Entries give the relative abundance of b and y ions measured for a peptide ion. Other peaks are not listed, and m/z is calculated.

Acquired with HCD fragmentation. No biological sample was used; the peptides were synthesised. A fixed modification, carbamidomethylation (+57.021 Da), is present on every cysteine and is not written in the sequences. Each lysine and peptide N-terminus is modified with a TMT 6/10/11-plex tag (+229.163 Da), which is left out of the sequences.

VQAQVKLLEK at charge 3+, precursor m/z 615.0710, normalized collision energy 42
{"mz": 329.239, "int": 67} (b1)
{"mz": 376.276, "int": 100} (y1)
{"mz": 457.297, "int": 47} (b2)
{"mz": 505.318, "int": 37} (y2)
{"mz": 528.334, "int": 26} (b3)
{"mz": 544.876, "int": 9} (y5²⁺)
{"mz": 556.863, "int": 28} (b6²⁺)
{"mz": 594.410, "int": 7} (y6²⁺)
{"mz": 613.405, "int": 21} (b7²⁺)
{"mz": 618.402, "int": 42} (y3)
{"mz": 656.393, "int": 42} (b4)
{"mz": 658.439, "int": 5} (y7²⁺)
{"mz": 669.947, "int": 9} (b8²⁺)
{"mz": 693.958, "int": 12} (y8²⁺)
{"mz": 731.486, "int": 33} (y4)
{"mz": 734.469, "int": 9} (b9²⁺)
{"mz": 755.461, "int": 21} (b5)
{"mz": 757.987, "int": 19} (y9²⁺)
{"mz": 1088.744, "int": 7} (y5)
{"mz": 1187.813, "int": 2} (y6)
{"mz": 1386.908, "int": 5} (y8)

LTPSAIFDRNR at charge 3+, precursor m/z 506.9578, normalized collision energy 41
{"mz": 175.119, "int": 38} (y1)
{"mz": 223.135, "int": 52} (y3²⁺)
{"mz": 280.649, "int": 2} (y4²⁺)
{"mz": 289.162, "int": 27} (y2)
{"mz": 343.254, "int": 47} (b1)
{"mz": 354.183, "int": 6} (y5²⁺)
{"mz": 410.725, "int": 5} (y6²⁺)
{"mz": 444.302, "int": 100} (b2)
{"mz": 445.263, "int": 12} (y3)
{"mz": 446.243, "int": 6} (y7²⁺)
{"mz": 489.759, "int": 3} (y8²⁺)
{"mz": 538.286, "int": 36} (y9²⁺)
{"mz": 560.290, "int": 3} (y4)
{"mz": 588.810, "int": 14} (y10²⁺)
{"mz": 615.856, "int": 4} (b9²⁺)
{"mz": 628.387, "int": 52} (b4)
{"mz": 699.424, "int": 49} (b5)
{"mz": 707.358, "int": 5} (y5)
{"mz": 812.508, "int": 8} (b6)
{"mz": 820.442, "int": 2} (y6)
{"mz": 891.480, "int": 2} (y7)
{"mz": 978.512, "int": 2} (y8)
{"mz": 1074.603, "int": 4} (b8)
{"mz": 1075.564, "int": 6} (y9)

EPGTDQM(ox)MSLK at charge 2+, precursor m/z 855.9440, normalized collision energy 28
{"mz": 359.213, "int": 100} (b1)
{"mz": 376.276, "int": 20} (y1)
{"mz": 456.266, "int": 2} (b2)
{"mz": 489.360, "int": 6} (y2)
{"mz": 513.287, "int": 3} (b3)
{"mz": 576.392, "int": 10} (y3)
{"mz": 614.335, "int": 3} (b4)
{"mz": 676.841, "int": 87} (y10²⁺)
{"mz": 707.432, "int": 6} (y4)
{"mz": 729.362, "int": 34} (b5)
{"mz": 854.468, "int": 4} (y5)
{"mz": 982.526, "int": 17} (y6)
{"mz": 1004.456, "int": 2} (b7)
{"mz": 1097.553, "int": 2} (y7)
{"mz": 1135.496, "int": 2} (b8)
{"mz": 1222.528, "int": 2} (b9)
{"mz": 1335.612, "int": 5} (b10)
{"mz": 1352.675, "int": 35} (y10)

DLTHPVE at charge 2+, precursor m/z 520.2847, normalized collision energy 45
{"mz": 148.060, "int": 11} (y1)
{"mz": 247.129, "int": 31} (y2)
{"mz": 344.182, "int": 16} (y3)
{"mz": 345.197, "int": 89} (b1)
{"mz": 348.698, "int": 18} (b4²⁺)
{"mz": 458.281, "int": 69} (b2)
{"mz": 559.329, "int": 100} (b3)
{"mz": 696.388, "int": 16} (b4)

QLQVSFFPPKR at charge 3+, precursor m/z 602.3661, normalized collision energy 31
{"mz": 120.081, "int": 100} (imm. F)
{"mz": 175.119, "int": 32} (y1)
{"mz": 358.229, "int": 55} (b1)
{"mz": 363.745, "int": 63} (y4²⁺)
{"mz": 437.279, "int": 24} (y5²⁺)
{"mz": 471.313, "int": 28} (b2)
{"mz": 510.813, "int": 9} (y6²⁺)
{"mz": 554.329, "int": 15} (y7²⁺)
{"mz": 599.371, "int": 49} (b3)
{"mz": 603.863, "int": 15} (y8²⁺)
{"mz": 629.430, "int": 15} (y3)
{"mz": 667.893, "int": 30} (y9²⁺)
{"mz": 698.440, "int": 32} (b4)
{"mz": 724.435, "int": 76} (y10²⁺)
{"mz": 726.482, "int": 78} (y4)
{"mz": 785.472, "int": 48} (b5)
{"mz": 815.990, "int": 38} (b10²⁺)
{"mz": 873.551, "int": 21} (y5)
{"mz": 932.540, "int": 61} (b6)
{"mz": 1020.619, "int": 13} (y6)
{"mz": 1079.609, "int": 42} (b7)
{"mz": 1107.651, "int": 26} (y7)
{"mz": 1206.720, "int": 9} (y8)
{"mz": 1334.778, "int": 4} (y9)
{"mz": 1447.862, "int": 4} (y10)

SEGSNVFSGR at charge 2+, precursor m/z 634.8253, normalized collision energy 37
{"mz": 175.119, "int": 43} (y1)
{"mz": 232.140, "int": 10} (y2)
{"mz": 317.202, "int": 20} (b1)
{"mz": 319.172, "int": 12} (y3)
{"mz": 446.245, "int": 26} (b2)
{"mz": 466.241, "int": 13} (y4)
{"mz": 503.266, "int": 10} (b3)
{"mz": 565.309, "int": 8} (y5)
{"mz": 590.298, "int": 16} (b4)
{"mz": 679.352, "int": 6} (y6)
{"mz": 704.341, "int": 100} (b5)
{"mz": 766.384, "int": 6} (y7)
{"mz": 803.410, "int": 71} (b6)
{"mz": 823.406, "int": 40} (y8)
{"mz": 950.478, "int": 22} (b7)
{"mz": 952.448, "int": 18} (y9)
{"mz": 1037.510, "int": 10} (b8)

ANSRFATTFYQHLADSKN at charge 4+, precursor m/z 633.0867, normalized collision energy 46
{"mz": 133.061, "int": 6} (y1)
{"mz": 301.207, "int": 18} (b1)
{"mz": 329.695, "int": 16} (b4²⁺)
{"mz": 403.230, "int": 3} (b5²⁺)
{"mz": 415.250, "int": 11} (b2)
{"mz": 438.748, "int": 7} (b6²⁺)
{"mz": 489.272, "int": 14} (b7²⁺)
{"mz": 490.319, "int": 12} (y2)
{"mz": 502.282, "int": 7} (b3)
{"mz": 507.283, "int": 1} (y7²⁺)
{"mz": 539.796, "int": 76} (b8²⁺)
{"mz": 577.351, "int": 52} (y3)
{"mz": 613.330, "int": 100} (b9²⁺)
{"mz": 658.383, "int": 4} (b4)
{"mz": 692.378, "int": 20} (y4)
{"mz": 694.862, "int": 45} (b10²⁺)
{"mz": 758.891, "int": 29} (b11²⁺)
{"mz": 763.415, "int": 37} (y5)
{"mz": 805.452, "int": 2} (b5)
{"mz": 876.489, "int": 12} (b6)
{"mz": 1078.584, "int": 7} (b8)
{"mz": 1225.653, "int": 6} (b9)
{"mz": 1388.716, "int": 2} (b10)

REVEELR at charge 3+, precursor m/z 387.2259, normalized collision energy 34
{"mz": 175.119, "int": 52} (y1)
{"mz": 193.639, "int": 17} (b1²⁺)
{"mz": 258.161, "int": 17} (b2²⁺)
{"mz": 288.203, "int": 76} (y2)
{"mz": 307.695, "int": 6} (b3²⁺)
{"mz": 372.216, "int": 42} (b4²⁺)
{"mz": 387.703, "int": 2} (y6²⁺)
{"mz": 417.246, "int": 30} (y3)
{"mz": 436.737, "int": 100} (b5²⁺)
{"mz": 493.279, "int": 21} (b6²⁺)
{"mz": 546.288, "int": 37} (y4)
{"mz": 645.357, "int": 14} (y5)
{"mz": 774.399, "int": 6} (y6)
{"mz": 872.468, "int": 4} (b5)

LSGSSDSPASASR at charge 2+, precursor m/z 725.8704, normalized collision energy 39
{"mz": 175.119, "int": 28} (y1)
{"mz": 262.151, "int": 5} (y2)
{"mz": 333.188, "int": 5} (y3)
{"mz": 343.254, "int": 40} (b1)
{"mz": 420.220, "int": 5} (y4)
{"mz": 430.286, "int": 14} (b2)
{"mz": 487.308, "int": 7} (b3)
{"mz": 574.340, "int": 7} (b4)
{"mz": 588.310, "int": 14} (y6)
{"mz": 661.372, "int": 5} (b5)
{"mz": 675.342, "int": 100} (y7)
{"mz": 776.399, "int": 65} (b6)
{"mz": 790.369, "int": 2} (y8)
{"mz": 863.431, "int": 30} (b7)
{"mz": 877.401, "int": 5} (y9)
{"mz": 964.433, "int": 2} (y10)
{"mz": 1021.454, "int": 9} (y11)
{"mz": 1031.521, "int": 7} (b9)
{"mz": 1108.487, "int": 28} (y12)
{"mz": 1118.553, "int": 5} (b10)
{"mz": 1276.622, "int": 5} (b12)

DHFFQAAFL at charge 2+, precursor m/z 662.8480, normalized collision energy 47
{"mz": 132.102, "int": 2} (y1)
{"mz": 279.170, "int": 4} (y2)
{"mz": 345.197, "int": 30} (b1)
{"mz": 388.700, "int": 8} (b4²⁺)
{"mz": 452.729, "int": 6} (b5²⁺)
{"mz": 482.256, "int": 100} (b2)
{"mz": 488.248, "int": 1} (b6²⁺)
{"mz": 629.324, "int": 39} (b3)
{"mz": 776.393, "int": 15} (b4)
{"mz": 904.451, "int": 3} (b5)

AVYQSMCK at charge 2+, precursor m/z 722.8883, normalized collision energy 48
{"mz": 301.207, "int": 100} (b1)
{"mz": 376.276, "int": 12} (y1)
{"mz": 400.276, "int": 47} (b2)
{"mz": 536.306, "int": 10} (y2)
{"mz": 563.339, "int": 15} (b3)
{"mz": 667.347, "int": 4} (y3)
{"mz": 691.398, "int": 8} (b4)
{"mz": 754.379, "int": 5} (y4)
{"mz": 778.430, "int": 4} (b5)
{"mz": 882.438, "int": 1} (y5)